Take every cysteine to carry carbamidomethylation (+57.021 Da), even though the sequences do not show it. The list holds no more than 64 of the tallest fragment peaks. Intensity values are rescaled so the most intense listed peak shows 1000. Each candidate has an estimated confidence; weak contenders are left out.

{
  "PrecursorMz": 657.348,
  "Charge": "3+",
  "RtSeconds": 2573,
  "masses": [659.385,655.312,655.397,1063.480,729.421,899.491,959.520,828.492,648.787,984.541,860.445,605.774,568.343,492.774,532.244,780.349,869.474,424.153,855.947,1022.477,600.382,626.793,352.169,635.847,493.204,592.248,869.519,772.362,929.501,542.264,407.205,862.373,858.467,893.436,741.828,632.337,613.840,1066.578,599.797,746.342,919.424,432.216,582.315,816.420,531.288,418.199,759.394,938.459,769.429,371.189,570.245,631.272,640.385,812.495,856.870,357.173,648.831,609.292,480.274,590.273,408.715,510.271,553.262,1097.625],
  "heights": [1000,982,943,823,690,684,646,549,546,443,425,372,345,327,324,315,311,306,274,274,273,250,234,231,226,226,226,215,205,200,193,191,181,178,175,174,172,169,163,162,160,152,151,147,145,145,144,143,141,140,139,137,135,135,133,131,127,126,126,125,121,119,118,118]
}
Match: LEQMLEELN(+0.98)GGVGNKPLK
Confidence in the match: strong, 85%
Other contenders: -
Modifications: deamidation on N9; Chemical formula: C85H144N22O29S; Calculated monoisotopic mass: 1969.0190 Da; Matched intensity: 9%; Bonds covered: 6 of 17; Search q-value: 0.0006; Protein match: Mannosyl-oligosaccharide 1,2-alpha-mannosidase MNS1 (MNS1, Q9C512); Protein's organism: Arabidopsis thaliana; Observed mass: 1969.022 Da
Peak labels: 812.495 = y8, 869.519 = y9, 984.541 = y10, 492.774 = y10^2, 1097.625 = y11, 613.840 = y12^2, 371.189 = b3

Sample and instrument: The sample was prepared from Arabidopsis thaliana. Sample conditions: extract: IgG bead affinity purification, in-gel tryptic digest. The protein sample was treated with trypsin for digestion. Run on maXis.